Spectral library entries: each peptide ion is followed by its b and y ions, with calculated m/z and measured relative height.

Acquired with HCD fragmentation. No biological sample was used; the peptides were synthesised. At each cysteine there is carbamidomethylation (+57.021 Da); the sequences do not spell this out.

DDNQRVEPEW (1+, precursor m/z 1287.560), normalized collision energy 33
205.097(0.030) y1
231.061(0.050) b2
334.140(0.050) y2
345.104(0.100) b3
431.193(0.330) y3
473.163(0.160) b4
629.264(0.350) b5
728.332(0.090) b6
815.405(0.070) y6
857.375(0.650) b7
943.463(0.070) y7
954.428(0.020) b8
1057.506(1.000) y8
1083.470(0.220) b9
1172.533(0.470) y9

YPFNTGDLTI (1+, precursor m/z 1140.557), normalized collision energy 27
261.123(0.180) b2
408.192(0.160) b3
522.235(0.440) b4
619.330(0.100) y6
623.282(0.360) b5
680.304(0.170) b6
733.373(0.240) y7
795.331(1.000) b7
908.415(0.520) b8
977.494(0.430) y9
1009.463(0.270) b9

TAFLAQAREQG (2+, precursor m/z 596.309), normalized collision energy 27
173.092(0.380) b2
204.098(0.030) y2
320.160(0.710) b3
333.140(0.020) y3
380.191(0.030) y7 2+
433.245(0.150) b4
436.733(0.040) y8 2+
489.242(0.150) y4
504.282(0.100) b5
510.267(0.230) y9 2+
558.793(0.030) b10 2+
560.279(0.300) y5
632.340(0.030) b6
688.337(0.490) y6
703.377(0.020) b7
759.374(1.000) y7
859.478(0.050) b8
872.458(0.420) y8
988.521(0.050) b9
1019.527(0.230) y9
1090.564(0.010) y10

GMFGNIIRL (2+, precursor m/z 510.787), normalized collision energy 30
132.102(0.020) y1
189.069(0.190) b2
288.203(0.240) y2
336.138(0.040) b3
401.287(0.380) y3
416.756(0.140) y7 2+
514.371(0.230) y4
628.414(0.330) y5
685.436(1.000) y6
832.504(0.880) y7

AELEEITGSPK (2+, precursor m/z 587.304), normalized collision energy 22
147.113(0.040) y1
201.087(0.990) b2
244.166(0.300) y2
314.171(0.320) b3
331.198(0.130) y3
388.219(0.210) y4
443.214(0.200) b4
487.264(0.750) y9 2+
489.267(0.430) y5
551.785(0.070) y10 2+
572.256(0.130) b5
602.351(0.320) y6
685.340(0.130) b6
731.393(0.580) y7
786.388(0.080) b7
843.409(0.060) b8
860.436(0.780) y8
930.441(0.130) b9
973.520(1.000) y9

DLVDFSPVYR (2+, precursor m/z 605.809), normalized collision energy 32
175.119(0.050) y1
229.118(0.540) b2
328.187(0.060) b3
338.182(0.020) y2
443.214(0.040) b4
534.303(0.240) y4
621.336(0.290) y5
768.404(0.480) y6
883.431(1.000) y7
982.499(0.380) y8

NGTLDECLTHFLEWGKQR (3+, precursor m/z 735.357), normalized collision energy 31
172.072(0.100) b2
175.119(0.080) y1
273.119(0.100) b3
303.178(0.020) y2
488.294(0.110) y4
600.817(0.110) y9 2+
651.341(0.130) y10 2+
674.373(0.190) y5
707.883(0.030) y11 2+
787.898(0.260) y12 2+
803.416(0.120) y6
852.420(0.360) y13 2+
909.933(1.000) y14 2+
916.500(0.160) y7
966.475(0.800) y15 2+
1016.999(0.220) y16 2+
1045.510(0.120) y17 2+
1063.568(0.220) y8
1200.627(0.140) y9
1301.675(0.050) y10

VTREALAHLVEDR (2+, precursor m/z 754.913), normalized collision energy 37
175.119(1.000) y1
201.123(0.070) b2
290.146(0.460) y2
357.224(0.100) b3
384.704(0.030) y6 2+
419.188(0.090) y3
439.746(0.440) b8 2+
486.267(0.060) b4
496.288(0.160) b9 2+
512.283(0.040) y9 2+
518.257(0.110) y4
545.822(0.060) b10 2+
557.304(0.040) b5
610.343(0.030) b11 2+
631.341(0.140) y5
654.855(0.070) y11 2+
667.857(0.040) b12 2+
670.388(0.060) b6
705.378(0.030) y12 2+
741.425(0.400) b7
768.400(0.200) y6
839.437(0.240) y7
878.484(0.170) b8
952.521(0.120) y8
991.568(0.060) b9
1023.558(0.160) y9
1090.637(0.050) b10
1152.601(0.200) y10
1219.679(0.110) b11
1334.706(0.280) b12

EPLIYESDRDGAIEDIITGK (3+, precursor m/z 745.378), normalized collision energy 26
204.134(0.020) y2
305.182(0.050) y3
340.187(0.020) b3
418.266(0.020) y4
444.755(0.020) y8 2+
453.271(0.020) b4
531.350(0.020) y5
644.349(0.020) y12 2+
646.377(0.030) y6
701.862(0.020) y13 2+
745.377(0.550) b6
775.420(0.080) y7
809.900(0.350) y15 2+
888.504(0.040) y8
891.431(1.000) y16 2+
947.973(0.140) y17 2+
1004.515(0.070) y18 2+
1016.562(0.010) y10